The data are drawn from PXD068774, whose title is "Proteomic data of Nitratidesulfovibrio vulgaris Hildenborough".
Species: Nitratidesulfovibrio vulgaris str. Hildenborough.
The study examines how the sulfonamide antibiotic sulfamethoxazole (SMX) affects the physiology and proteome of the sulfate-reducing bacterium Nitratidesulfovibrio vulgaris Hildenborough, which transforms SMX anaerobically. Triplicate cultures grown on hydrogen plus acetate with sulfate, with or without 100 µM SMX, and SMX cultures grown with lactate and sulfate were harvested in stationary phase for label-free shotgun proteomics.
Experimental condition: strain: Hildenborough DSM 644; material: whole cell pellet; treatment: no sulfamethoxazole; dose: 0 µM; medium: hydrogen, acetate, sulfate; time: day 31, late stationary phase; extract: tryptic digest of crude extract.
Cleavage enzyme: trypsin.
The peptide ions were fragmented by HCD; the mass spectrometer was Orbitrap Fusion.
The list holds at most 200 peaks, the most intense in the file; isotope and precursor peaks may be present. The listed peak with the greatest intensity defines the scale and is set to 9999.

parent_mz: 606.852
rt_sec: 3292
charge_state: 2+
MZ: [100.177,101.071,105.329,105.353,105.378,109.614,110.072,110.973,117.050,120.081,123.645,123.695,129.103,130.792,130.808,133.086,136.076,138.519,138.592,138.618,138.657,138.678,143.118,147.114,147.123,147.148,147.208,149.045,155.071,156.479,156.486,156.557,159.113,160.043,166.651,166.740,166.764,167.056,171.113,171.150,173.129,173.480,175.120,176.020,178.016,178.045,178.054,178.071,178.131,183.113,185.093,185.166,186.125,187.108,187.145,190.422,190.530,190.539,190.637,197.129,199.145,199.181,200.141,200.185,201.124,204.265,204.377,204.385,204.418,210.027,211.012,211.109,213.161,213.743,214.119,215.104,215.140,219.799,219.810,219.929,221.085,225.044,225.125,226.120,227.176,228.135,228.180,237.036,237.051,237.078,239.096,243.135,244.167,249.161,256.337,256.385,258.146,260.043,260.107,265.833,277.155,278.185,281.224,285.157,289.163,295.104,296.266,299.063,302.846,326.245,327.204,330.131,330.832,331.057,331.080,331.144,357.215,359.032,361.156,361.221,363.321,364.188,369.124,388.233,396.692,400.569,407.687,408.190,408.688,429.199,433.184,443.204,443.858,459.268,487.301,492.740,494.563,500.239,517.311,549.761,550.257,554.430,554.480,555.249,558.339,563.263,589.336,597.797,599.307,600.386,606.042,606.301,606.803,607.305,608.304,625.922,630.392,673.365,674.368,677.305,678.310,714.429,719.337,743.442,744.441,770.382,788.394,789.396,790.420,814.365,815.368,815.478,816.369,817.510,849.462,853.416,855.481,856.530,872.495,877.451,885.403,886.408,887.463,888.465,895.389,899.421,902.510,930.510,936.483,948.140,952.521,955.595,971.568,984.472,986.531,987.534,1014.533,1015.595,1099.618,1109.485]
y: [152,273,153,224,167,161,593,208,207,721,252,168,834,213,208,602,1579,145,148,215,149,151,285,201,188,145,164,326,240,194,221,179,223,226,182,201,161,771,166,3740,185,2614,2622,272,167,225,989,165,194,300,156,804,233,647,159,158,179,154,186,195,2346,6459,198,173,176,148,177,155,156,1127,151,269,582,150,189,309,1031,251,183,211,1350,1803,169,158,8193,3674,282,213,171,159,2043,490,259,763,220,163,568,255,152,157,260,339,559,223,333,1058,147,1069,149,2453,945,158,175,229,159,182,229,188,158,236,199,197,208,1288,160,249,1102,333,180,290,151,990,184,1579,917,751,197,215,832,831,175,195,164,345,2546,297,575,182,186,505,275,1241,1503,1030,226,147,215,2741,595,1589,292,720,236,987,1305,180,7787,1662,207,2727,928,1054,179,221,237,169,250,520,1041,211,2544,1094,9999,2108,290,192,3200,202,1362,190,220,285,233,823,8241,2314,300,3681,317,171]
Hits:
* LLVVDDVAVNR (prob. 0.99)
Mods: none | Formula: C53H93N15O17 | Calculated mass: 1211.6874 Da | Matched intensity: 46% | Bond coverage: 10 of 10 | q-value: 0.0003 | Organism: Nitratidesulfovibrio vulgaris
What each peak is: 143.118 -> VA-CO internal | 171.113 -> VA internal | 171.150 -> VV-CO internal | 175.120 -> y1 | 185.166 -> LV-CO internal | 186.125 -> VN-CO internal | 187.108 -> VD-CO internal | 199.145 -> VV internal | 199.181 -> a2 | 200.185 -> a2 iso1 | 213.161 -> LV internal | 214.119 -> VN internal | 215.104 -> VD internal | 227.176 -> b2 | 228.180 -> b2 iso1 | 285.157 -> AVN internal | 289.163 -> y2 | 326.245 -> b3 | 330.131 -> VDD internal | 388.233 -> y3 | 429.199 -> VVDD internal | 459.268 -> y4 | 558.339 -> y5 | 673.365 -> y6 | 674.368 -> y6 iso1 | 770.382 -> y7-H2O | 788.394 -> y7 | 789.396 -> y7 iso1 | 887.463 -> y8 | 888.465 -> y8 iso1 | 986.531 -> y9 | 987.534 -> y9 iso1 | 1099.618 -> y10
Further peaks fit a co-eluting peptide: ELVQNLGVSVR [z=2] - 243.135 -> b2 | 361.221 -> y3 | 517.311 -> y5 | 630.392 -> y6 | 744.441 -> y7 | 872.495 -> y8 | 971.568 -> y9